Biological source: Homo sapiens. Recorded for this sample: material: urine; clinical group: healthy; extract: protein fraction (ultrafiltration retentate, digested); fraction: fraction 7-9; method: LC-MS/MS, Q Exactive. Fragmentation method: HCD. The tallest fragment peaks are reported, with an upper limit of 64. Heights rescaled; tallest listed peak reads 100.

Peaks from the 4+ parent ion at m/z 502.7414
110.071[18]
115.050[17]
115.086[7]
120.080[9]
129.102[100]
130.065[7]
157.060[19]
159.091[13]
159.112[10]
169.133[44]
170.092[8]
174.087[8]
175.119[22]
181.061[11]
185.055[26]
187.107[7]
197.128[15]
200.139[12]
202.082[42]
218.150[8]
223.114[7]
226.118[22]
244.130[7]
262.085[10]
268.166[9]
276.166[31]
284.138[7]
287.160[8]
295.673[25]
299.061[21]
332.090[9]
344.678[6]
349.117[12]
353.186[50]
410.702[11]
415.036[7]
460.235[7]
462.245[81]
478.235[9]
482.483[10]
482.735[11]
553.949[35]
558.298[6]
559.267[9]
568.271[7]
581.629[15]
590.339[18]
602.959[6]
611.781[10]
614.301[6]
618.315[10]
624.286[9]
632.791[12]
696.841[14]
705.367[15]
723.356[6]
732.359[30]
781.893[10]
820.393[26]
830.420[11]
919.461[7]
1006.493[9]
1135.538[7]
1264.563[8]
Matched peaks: {"175.119": "y1", "276.166": "y2", "462.245": "y3", "590.339": "y4", "295.673": "y4²⁺", "705.367": "y5", "353.186": "y5²⁺", "820.393": "y6", "410.702": "y6²⁺", "919.461": "y7", "460.235": "y7²⁺", "1006.493": "y8", "1135.538": "y9", "568.271": "y9²⁺", "632.791": "y10²⁺", "696.841": "y11²⁺", "732.359": "y12²⁺", "781.893": "y13²⁺", "830.420": "y14²⁺", "553.949": "y14³⁺", "602.959": "y15³⁺", "202.082": "b2", "349.117": "b3", "223.114": "y3-NH3²⁺", "287.160": "y4-NH3²⁺", "344.678": "y5-NH3²⁺", "559.267": "y9-H2O²⁺", "723.356": "y12-H2O²⁺", "185.055": "b2-NH3", "332.090": "b3-NH3", "174.087": "a2", "159.112": "internal-SV-CO", "169.133": "internal-PV-CO", "187.107": "internal-SV", "197.128": "internal-PV", "200.139": "internal-AK", "244.130": "internal-DK", "262.085": "internal-NM(ox)", "268.166": "internal-PVA", "159.091": "imm. W"}
Proposed peptide: SNM(ox)PVAKEESVDDKWTR
Reliability: 99%
Mods: oxidation on M3 | Molecular formula: C84H134N24O31S | Theoretical neutral mass: 2006.9368 Da | Matched intensity: 66% | Cleavages seen: 15 of 16 | Source protein: Glutamyl aminopeptidase (ENPEP, Q07075) | Protein positions: 257-273 | Neutral mass: 2006.936 Da